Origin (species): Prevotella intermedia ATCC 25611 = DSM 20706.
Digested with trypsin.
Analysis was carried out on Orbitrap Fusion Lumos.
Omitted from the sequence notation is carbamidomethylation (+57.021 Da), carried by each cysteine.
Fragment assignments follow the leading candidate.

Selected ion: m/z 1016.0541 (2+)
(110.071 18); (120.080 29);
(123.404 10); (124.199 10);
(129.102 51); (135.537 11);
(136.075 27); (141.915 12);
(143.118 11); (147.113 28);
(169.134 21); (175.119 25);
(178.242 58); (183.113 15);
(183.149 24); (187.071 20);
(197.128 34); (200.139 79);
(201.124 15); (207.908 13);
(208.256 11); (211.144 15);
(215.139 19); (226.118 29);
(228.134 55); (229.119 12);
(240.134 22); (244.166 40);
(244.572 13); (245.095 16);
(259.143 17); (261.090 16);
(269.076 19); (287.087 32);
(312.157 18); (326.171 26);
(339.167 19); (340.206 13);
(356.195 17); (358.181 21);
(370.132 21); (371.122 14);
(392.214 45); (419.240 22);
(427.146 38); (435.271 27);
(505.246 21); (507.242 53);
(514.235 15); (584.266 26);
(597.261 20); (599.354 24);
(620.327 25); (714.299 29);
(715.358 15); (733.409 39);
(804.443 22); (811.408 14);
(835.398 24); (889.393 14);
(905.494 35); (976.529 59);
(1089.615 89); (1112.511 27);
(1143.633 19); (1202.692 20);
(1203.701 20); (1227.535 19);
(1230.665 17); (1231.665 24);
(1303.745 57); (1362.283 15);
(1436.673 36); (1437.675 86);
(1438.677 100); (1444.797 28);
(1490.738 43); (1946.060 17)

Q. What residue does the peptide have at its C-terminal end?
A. Lysine (K).

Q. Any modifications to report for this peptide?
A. No, none.

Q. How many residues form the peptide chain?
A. Number of residues: 21.

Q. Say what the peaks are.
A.
129.10  y(1)-H2O
147.11  y(1)
200.14  a(2)
228.13  b(2)
339.17  b(3)-H2O
392.21  y(4)
507.24  y(5)
597.26  b(7)-H2O
620.33  y(6)
733.41  y(7)
804.44  y(8)
905.49  y(9)
976.53  y(10)
1089.62  y(11)
1202.69  y(12)
1203.70  y(12) isotope
1303.75  y(13)

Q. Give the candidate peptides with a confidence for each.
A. NIEGGGSLTIIATALIDTGSK, 0.99

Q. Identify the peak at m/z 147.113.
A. The ion at m/z 147.113 is y(1), corresponding to the last residue (K), charge 1+.

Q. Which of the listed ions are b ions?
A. b2.